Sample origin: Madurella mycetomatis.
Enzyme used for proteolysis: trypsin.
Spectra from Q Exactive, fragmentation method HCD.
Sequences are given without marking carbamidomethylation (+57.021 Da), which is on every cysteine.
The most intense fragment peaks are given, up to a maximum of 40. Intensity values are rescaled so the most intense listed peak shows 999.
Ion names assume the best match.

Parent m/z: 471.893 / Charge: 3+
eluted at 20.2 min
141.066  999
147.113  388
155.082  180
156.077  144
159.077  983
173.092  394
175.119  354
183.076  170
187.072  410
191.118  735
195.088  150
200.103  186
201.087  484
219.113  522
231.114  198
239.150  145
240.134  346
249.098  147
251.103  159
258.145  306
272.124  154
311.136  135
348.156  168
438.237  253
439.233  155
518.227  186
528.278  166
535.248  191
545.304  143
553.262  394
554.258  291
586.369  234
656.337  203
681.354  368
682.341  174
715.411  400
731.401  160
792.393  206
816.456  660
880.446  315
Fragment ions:
147.11,y1 +K
438.24,y3 +YQ
553.26,y4 +D
681.35,y5 +K
880.45,y7 +AQ
187.07,b2 +GE
258.15,y2-NH3
535.25,y4-H2O
792.39,y6-NH3
159.08,a2
272.12,int AEA
348.16,int EFA
What it could be:
* GEFAEAQKDYQK	0.99
Modifications: none | Theoretical neutral mass: 1412.6572 Da | Backbone bonds with an ion: 6 of 11 | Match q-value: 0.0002 | Precursor neutral mass: 1412.657 Da | Order not fixed by the main ion series: G1-E2, F3-E5, A6-Q7, Y10-Q11